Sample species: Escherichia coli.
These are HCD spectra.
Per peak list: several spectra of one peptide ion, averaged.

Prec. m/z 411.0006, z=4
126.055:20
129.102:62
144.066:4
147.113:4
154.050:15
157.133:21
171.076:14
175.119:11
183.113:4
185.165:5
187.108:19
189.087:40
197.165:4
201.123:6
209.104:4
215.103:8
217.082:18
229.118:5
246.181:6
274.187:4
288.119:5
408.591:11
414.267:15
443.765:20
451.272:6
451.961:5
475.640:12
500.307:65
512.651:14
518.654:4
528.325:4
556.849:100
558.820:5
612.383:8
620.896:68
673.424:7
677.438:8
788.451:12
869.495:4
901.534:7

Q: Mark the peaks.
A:
y1 175.119
a2 189.087
b2 217.082
b3 288.119
y10(3+) 414.267
y7(2+) 443.765
y11(3+) 451.961
y12(3+) 475.640
y8(2+) 500.307
y13(3+) 518.654
y4-NH3 528.325
y9(2+) 556.849
y10-NH3(2+) 612.383
y10(2+) 620.896
y11(2+) 677.438

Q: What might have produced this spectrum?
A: SEALKILNNIRTLR
Reliability: 0.99

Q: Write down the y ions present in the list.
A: y1, y7, y8, y9, y10, y11, y12 and y13.

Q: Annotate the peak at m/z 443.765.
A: The identity of the m/z 443.765 peak is y7(2+): the last 7 residues (NNIRTLR), charge 2+.

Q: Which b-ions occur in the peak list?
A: b2 and b3.